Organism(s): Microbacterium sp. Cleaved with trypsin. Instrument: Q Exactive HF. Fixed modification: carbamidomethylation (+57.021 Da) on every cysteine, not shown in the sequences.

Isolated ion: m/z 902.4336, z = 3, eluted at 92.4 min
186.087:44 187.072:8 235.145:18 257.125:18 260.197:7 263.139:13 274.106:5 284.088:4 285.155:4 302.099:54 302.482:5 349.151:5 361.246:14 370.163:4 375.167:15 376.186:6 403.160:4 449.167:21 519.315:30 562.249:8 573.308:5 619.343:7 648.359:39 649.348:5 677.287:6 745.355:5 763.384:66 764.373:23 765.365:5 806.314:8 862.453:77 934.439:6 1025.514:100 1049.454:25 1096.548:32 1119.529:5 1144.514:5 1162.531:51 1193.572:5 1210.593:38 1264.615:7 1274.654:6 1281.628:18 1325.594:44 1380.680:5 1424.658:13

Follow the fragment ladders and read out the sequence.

At charge 3+, a precursor m/z of 902.4336 gives a neutral mass of 2704.279 Da.

y series, read from the C-terminus, starting from water plus a proton (19.018):
y2 260.197: +241.179 = a gap (could be K + L/I, in either order)
y3 361.246: +101.049 = T
y5 519.315: +158.069 = a gap (could be A + S, or G + T, in either order)
y6 648.359: +129.044 = E
y7 763.384: +115.025 = D
y8 862.453: +99.069 = V
y9 1025.514: +163.061 = Y
y10 1096.548: +71.034 = A
y11 1210.593: +114.045 = N
y12 1281.628: +71.035 = A
y13 1380.680: +99.052 = V
The gap from the last y ion to the whole peptide (MH+) is 1324.61, which corresponds to a gap that this step does not resolve

b fragments, read from the N-terminus, starting with one proton (1.007):
b? 302.099: +301.092 = a gap (could be D + W, in either order)
b? 449.167: +147.068 = F
b? 562.249: +113.082 = L/I
b? 677.287: +115.038 = D
b? 806.314: +129.027 = E
b? 1049.454: +243.140 = a gap (could be D + K, or R + S, in either order)
b? 1162.531: +113.077 = L/I
b? 1325.594: +163.063 = Y
b? 1424.658: +99.064 = V

That gives [301.092]FLDE[243.140]LYVANAYVDE[158.069]T[241.179]; these steps do not settle the rest. I and L are not distinguished.

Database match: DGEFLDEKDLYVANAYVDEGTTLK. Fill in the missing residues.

301.092: DGE, 301.091 by calculation
243.140: KD, 243.122 by calculation
158.069: GT, 158.069 by calculation
241.179: LK, 241.179 by calculation
Its calculated mass is 2704.276 Da, and the precursor gives 2704.279.

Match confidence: 99%
Explained peaks: internal-AN at 186.087, internal-GE at 187.072, internal-YV-CO at 235.145, internal-ANA at 257.125, y2 at 260.197, internal-YV at 263.139, a3 at 274.106, b3-H2O at 284.088, internal-VAN at 285.155, b3 at 302.099, internal-NAY at 349.151, y3 at 361.246, internal-FLD at 376.186, b4 at 449.167, y5 at 519.315, b5 at 562.249, y6 at 648.359, b6 at 677.287, y7 at 763.384, b7 at 806.314, y8 at 862.453, y9 at 1025.514, b9 at 1049.454, y10 at 1096.548, b10-H2O at 1144.514, b10 at 1162.531, y11-NH3 at 1193.572, y11 at 1210.593, y12-NH3 at 1264.615, y12 at 1281.628, b11 at 1325.594, y13 at 1380.680, b12 at 1424.658